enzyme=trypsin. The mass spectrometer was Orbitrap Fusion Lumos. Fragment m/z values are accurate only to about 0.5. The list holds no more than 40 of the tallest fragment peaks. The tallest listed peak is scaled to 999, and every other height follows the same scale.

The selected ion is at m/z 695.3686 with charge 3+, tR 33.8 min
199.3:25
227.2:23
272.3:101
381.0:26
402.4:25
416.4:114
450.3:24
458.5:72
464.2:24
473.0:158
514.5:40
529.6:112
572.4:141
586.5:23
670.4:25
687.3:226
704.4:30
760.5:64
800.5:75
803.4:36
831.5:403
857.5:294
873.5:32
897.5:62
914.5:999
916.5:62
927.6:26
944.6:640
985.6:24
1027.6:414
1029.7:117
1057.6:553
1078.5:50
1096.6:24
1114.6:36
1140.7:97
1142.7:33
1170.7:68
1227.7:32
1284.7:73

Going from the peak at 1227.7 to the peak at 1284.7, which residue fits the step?
The gap is 57.0, which matches glycine (G), residue mass 57.0.

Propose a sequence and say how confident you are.
1. GGTRPYGAALLIGGIDNGEPR (near certain)

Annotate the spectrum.
y9 (914.5) | b10 (944.6) | b11 (1057.6) | y10 (1027.6) | b9 (831.5) | y8 (857.5) | y6 (687.3) | b10(2+) (473.0) | y5 (572.4) | a11 (1029.7) | b9(2+) (416.4) | b11(2+) (529.6) | y2 (272.3) | y11 (1140.7) | y7 (800.5) | b14 (1284.7) | b12 (1170.7) | b8 (760.5) | y9-NH3 (897.5) | y10(2+) (514.5) | a9 (803.4) | b13 (1227.7) | b8(2+) (381.0) | b10-NH3 (927.6) | y6-NH3 (670.4) | y19(2+) (985.6)

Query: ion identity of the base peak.
For m/z 914.5, the assignment is y9: the last 9 residues (GGIDNGEPR), charge 1+.

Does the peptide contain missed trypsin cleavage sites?
Missed sites: 0.

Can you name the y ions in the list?
y2, y5, y6, y7, y8, y9, y10, y11 and y19.

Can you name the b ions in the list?
b8, b9, b10, b11, b12, b13 and b14.